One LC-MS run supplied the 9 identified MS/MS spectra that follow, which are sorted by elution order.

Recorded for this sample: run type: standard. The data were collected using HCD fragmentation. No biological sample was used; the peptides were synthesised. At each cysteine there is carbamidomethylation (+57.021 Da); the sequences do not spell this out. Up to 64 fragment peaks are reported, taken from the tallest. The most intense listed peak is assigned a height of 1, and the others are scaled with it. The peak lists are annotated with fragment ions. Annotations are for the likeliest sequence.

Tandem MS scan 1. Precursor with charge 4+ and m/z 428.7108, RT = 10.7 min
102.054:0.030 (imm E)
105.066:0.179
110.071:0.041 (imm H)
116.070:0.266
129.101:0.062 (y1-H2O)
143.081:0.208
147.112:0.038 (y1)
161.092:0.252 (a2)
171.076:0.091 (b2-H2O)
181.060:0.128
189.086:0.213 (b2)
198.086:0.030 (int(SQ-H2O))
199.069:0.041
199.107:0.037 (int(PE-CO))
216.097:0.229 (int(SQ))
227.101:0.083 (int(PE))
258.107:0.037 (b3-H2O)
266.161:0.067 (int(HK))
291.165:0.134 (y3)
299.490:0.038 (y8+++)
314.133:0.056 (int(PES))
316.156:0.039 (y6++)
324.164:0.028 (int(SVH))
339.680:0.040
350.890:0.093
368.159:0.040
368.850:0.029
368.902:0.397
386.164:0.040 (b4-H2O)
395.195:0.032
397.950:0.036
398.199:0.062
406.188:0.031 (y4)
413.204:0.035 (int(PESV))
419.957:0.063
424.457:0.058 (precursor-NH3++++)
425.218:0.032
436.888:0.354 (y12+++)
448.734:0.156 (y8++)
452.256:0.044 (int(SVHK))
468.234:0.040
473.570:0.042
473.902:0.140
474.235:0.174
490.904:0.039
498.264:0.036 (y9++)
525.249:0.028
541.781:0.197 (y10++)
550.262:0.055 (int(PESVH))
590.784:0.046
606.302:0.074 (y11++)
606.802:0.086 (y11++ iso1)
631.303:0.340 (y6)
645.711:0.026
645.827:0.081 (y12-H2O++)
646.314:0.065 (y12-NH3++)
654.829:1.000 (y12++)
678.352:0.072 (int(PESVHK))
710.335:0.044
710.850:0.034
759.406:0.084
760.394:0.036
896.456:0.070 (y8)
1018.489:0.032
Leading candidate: STSQPESVHKPQDSGK (confidence 99%)
Observed mass: 1710.814 Da

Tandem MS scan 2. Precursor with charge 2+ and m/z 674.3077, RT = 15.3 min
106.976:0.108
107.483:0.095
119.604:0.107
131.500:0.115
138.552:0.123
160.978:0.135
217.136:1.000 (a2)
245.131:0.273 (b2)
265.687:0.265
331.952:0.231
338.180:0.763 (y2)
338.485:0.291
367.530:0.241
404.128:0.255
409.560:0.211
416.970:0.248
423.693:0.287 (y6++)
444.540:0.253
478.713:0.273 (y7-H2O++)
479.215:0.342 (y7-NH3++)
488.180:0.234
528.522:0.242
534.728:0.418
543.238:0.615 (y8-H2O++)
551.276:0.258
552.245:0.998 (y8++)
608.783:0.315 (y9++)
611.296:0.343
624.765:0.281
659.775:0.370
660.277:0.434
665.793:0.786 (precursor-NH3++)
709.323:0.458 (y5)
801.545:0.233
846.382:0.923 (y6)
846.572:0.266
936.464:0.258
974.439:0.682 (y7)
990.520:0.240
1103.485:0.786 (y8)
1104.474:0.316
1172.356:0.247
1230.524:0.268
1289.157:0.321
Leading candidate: MIEQHNQEYR (confidence 99%)
Observed mass: 1346.601 Da

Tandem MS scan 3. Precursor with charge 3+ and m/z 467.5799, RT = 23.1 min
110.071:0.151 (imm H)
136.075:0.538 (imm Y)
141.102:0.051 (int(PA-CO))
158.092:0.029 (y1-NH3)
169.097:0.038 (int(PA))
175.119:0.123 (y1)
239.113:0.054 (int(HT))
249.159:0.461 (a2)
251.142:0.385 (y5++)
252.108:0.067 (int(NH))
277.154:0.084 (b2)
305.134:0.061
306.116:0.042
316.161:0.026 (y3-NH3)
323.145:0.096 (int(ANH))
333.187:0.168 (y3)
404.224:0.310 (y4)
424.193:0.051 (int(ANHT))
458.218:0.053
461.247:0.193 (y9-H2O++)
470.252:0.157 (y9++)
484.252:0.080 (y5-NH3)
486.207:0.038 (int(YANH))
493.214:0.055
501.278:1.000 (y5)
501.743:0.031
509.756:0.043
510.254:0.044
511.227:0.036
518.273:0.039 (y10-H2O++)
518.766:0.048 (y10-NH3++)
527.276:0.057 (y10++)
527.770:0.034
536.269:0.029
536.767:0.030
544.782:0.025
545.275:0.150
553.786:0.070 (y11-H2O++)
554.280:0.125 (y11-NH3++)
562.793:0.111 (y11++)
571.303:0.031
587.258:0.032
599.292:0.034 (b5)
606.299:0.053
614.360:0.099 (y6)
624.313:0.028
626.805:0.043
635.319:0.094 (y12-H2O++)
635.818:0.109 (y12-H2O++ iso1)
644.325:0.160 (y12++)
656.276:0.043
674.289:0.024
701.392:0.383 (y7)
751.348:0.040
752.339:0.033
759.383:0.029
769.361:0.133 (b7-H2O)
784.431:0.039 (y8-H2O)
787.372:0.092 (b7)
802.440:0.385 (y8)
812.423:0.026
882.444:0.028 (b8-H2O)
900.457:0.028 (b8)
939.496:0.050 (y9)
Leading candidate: LYANHTSLPASAR (confidence 99%)
Observed mass: 1399.718 Da

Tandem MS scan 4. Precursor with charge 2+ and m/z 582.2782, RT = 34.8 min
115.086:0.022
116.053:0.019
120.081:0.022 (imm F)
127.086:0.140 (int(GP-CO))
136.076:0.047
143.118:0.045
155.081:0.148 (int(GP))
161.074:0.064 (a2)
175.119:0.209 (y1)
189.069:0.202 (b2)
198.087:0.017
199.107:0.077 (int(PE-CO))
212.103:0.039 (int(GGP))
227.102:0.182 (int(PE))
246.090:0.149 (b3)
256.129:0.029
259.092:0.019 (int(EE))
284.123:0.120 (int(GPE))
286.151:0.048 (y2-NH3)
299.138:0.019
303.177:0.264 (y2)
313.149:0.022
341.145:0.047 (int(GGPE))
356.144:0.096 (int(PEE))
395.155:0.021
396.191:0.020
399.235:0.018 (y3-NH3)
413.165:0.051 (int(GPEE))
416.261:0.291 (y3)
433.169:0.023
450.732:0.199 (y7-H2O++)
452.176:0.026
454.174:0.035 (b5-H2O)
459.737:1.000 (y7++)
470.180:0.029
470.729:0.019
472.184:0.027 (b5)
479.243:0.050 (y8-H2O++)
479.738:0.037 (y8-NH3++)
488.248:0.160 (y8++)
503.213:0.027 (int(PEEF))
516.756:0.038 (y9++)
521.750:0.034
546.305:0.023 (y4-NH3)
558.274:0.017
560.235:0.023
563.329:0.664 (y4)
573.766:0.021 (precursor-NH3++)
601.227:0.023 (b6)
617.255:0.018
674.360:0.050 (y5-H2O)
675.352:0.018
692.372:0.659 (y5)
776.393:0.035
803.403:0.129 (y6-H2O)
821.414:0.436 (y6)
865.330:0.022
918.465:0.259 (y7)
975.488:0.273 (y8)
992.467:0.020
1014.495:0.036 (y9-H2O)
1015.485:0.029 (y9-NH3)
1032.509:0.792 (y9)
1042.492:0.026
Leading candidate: MGGPEEFIQR (confidence 99%)
Observed mass: 1162.542 Da

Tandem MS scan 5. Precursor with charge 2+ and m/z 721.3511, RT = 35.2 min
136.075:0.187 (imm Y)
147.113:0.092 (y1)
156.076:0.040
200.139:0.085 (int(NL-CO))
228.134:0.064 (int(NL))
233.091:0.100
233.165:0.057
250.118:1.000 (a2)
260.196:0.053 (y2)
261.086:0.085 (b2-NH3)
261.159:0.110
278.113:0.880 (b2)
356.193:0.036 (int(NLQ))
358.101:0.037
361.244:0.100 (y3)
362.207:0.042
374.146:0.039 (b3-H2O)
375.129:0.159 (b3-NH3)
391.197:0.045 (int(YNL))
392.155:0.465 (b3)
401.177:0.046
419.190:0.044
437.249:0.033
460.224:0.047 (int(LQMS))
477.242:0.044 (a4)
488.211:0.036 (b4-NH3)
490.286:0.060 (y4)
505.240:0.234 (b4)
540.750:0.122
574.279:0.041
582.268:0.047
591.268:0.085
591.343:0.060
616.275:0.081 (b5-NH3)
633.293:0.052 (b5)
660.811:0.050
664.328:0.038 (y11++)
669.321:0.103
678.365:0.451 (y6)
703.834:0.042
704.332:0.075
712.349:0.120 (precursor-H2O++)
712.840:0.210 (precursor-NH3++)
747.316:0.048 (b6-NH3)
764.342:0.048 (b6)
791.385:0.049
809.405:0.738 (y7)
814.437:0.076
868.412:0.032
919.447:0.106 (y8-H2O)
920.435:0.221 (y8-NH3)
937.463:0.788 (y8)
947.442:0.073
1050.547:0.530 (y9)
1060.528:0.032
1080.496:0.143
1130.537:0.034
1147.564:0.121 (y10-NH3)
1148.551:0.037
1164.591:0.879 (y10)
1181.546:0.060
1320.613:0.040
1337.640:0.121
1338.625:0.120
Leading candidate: NYNLQMSTETLK (confidence 99%)
Observed mass: 1440.688 Da

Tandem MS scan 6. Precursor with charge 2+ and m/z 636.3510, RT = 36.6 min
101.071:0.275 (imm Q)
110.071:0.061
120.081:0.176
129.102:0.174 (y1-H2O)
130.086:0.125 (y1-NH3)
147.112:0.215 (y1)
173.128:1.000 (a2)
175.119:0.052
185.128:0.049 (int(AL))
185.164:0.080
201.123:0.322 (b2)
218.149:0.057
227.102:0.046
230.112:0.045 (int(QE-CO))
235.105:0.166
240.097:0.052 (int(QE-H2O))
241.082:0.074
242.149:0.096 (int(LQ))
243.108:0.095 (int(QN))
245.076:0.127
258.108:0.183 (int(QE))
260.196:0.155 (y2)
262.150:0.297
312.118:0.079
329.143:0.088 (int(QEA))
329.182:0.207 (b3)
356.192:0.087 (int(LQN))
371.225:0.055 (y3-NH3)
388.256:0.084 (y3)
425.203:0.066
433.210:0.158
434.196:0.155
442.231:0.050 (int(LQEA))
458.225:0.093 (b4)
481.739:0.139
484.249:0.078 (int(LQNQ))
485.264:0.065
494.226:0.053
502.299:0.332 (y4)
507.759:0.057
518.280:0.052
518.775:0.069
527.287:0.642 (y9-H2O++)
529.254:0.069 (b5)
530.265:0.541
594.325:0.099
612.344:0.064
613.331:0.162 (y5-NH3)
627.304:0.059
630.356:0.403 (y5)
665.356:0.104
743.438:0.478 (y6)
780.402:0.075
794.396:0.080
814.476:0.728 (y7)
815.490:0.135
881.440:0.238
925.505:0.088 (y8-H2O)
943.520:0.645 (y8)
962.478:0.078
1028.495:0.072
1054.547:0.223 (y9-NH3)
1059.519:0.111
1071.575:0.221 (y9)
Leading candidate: SLQEALQNQLK (confidence 99%)
Observed mass: 1270.687 Da

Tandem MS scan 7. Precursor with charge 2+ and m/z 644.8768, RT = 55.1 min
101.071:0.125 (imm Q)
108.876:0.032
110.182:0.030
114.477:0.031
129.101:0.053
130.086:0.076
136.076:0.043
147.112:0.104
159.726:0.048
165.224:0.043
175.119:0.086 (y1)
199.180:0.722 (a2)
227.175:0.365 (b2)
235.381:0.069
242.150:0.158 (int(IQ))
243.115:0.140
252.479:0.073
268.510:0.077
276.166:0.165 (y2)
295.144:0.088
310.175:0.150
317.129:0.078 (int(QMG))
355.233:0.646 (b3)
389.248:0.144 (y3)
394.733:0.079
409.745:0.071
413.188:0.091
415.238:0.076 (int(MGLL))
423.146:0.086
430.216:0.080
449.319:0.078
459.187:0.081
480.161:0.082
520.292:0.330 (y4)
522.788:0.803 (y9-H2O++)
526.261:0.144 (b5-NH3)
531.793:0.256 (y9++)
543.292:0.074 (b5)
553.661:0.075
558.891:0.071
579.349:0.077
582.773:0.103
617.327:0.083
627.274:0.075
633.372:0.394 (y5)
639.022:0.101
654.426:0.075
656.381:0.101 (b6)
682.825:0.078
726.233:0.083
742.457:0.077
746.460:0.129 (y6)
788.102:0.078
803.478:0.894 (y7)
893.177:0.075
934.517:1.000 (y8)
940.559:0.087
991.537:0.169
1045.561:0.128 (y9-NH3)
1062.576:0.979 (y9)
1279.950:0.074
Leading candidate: IIQMGLLMITR (confidence 99%)
Observed mass: 1287.739 Da

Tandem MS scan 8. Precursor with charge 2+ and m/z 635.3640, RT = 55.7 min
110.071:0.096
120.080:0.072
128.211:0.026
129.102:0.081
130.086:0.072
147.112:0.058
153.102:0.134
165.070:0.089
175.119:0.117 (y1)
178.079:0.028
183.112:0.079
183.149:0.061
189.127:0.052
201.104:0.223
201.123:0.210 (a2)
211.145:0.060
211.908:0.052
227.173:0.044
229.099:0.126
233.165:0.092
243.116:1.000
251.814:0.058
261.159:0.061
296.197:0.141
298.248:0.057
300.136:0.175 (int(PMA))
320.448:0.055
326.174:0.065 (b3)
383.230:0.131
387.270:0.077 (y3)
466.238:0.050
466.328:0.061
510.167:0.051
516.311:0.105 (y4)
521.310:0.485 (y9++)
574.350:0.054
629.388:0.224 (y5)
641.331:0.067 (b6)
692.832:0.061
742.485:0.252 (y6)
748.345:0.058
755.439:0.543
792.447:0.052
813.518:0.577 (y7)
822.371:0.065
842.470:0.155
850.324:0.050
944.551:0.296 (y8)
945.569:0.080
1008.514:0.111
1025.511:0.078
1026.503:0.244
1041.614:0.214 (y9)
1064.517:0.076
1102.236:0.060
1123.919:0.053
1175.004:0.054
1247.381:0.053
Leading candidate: LDPMALLELVR (confidence 99%)
Observed mass: 1268.713 Da

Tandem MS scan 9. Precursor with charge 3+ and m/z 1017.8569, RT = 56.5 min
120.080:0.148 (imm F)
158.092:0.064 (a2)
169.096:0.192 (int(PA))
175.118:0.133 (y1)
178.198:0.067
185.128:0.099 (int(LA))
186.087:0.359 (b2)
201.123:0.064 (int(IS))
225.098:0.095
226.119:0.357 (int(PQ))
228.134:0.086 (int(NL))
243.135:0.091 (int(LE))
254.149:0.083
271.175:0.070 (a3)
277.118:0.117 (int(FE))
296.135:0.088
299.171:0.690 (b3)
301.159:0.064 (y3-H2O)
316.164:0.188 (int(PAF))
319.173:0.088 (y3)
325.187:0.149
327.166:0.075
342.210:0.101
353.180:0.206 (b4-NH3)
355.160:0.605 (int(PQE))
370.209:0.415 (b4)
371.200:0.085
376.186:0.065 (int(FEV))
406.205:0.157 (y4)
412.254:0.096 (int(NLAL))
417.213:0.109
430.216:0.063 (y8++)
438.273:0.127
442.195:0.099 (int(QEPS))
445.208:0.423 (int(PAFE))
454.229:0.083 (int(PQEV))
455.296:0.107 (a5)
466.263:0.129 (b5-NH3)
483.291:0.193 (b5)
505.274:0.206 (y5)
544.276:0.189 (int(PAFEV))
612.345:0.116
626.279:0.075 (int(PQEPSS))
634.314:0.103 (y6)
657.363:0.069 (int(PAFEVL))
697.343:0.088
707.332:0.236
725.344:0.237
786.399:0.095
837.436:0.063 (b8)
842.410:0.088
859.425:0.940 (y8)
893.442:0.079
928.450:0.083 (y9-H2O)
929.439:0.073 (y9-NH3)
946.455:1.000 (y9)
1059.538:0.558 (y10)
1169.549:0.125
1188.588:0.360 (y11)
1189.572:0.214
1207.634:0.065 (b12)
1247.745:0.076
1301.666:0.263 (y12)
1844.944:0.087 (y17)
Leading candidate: ANLALPQEPSSVPAFEVLEISPQEVSSGR (confidence 99%)
Observed mass: 3050.549 Da